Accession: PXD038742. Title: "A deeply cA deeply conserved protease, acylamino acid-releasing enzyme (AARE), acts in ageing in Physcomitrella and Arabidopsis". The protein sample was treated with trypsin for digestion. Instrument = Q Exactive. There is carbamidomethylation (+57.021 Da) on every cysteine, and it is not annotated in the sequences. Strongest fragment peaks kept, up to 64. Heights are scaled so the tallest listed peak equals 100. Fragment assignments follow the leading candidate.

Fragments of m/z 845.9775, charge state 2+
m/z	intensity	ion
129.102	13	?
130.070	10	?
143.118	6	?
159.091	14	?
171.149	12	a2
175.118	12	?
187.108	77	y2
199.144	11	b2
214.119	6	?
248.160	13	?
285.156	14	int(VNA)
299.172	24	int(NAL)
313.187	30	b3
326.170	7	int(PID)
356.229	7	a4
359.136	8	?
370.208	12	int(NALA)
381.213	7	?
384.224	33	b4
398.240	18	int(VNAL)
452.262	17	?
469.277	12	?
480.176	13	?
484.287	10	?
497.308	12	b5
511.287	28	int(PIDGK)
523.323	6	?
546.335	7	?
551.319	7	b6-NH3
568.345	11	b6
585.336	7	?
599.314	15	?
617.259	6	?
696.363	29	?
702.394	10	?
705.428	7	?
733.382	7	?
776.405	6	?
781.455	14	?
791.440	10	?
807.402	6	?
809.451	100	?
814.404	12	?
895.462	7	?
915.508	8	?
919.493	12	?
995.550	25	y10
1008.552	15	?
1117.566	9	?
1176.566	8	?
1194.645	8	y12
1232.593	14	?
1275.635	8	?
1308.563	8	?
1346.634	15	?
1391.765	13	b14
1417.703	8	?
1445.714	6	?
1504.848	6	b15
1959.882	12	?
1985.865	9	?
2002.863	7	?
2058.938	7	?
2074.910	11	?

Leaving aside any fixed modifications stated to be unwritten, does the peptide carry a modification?
No modifications to list.

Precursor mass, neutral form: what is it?
1689.940 Da [(m/z − 1.00728) × 2].

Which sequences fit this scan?
1) VVNALAQPIDGKGQIPA (firm, 99%)

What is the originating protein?
ATP synthase subunit alpha, chloroplastic (atpA, Q6YXK3, Physcomitrium patens), residues 108 to 124.

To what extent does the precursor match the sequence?
Error in ppm: -0.5 (calculated m/z 845.9780).